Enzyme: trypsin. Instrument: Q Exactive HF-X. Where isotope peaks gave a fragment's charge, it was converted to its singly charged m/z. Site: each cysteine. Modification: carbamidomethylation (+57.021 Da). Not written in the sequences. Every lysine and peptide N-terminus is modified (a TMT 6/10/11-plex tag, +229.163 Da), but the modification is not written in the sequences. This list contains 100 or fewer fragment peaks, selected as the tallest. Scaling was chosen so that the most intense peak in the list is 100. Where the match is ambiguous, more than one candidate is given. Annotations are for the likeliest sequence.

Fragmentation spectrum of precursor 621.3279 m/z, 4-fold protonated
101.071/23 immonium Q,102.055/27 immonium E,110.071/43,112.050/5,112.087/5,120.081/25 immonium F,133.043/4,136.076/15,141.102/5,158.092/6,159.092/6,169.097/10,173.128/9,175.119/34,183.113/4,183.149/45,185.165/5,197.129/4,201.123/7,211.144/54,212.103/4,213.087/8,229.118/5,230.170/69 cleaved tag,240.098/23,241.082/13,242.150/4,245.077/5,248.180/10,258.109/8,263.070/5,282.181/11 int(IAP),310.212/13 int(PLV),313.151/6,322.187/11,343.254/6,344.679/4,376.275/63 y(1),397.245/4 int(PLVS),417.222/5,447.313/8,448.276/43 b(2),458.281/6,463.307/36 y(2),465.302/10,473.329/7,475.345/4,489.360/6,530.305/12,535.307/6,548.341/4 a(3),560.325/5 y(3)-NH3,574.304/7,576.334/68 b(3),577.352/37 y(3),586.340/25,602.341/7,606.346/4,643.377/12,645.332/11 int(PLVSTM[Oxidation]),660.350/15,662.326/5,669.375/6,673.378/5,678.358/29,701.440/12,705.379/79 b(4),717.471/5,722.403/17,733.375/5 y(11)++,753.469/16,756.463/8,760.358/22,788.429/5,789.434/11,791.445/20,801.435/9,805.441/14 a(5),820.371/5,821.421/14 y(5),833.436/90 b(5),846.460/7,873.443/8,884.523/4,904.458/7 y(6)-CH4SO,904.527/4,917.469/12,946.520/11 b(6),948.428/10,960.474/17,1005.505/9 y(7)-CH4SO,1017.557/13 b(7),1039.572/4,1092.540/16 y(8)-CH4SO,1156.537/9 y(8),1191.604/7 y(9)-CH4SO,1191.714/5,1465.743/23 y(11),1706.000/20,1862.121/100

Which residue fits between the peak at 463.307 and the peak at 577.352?
With a residue mass of 114.043, asparagine (N) matches the gap of 114.045.

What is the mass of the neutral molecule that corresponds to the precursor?
2481.282 Da, calculated as (m/z − 1.00728) × 4.

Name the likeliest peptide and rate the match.
FAQEQIAPLVSTM[Oxidation]DENSK
Confidence: 99%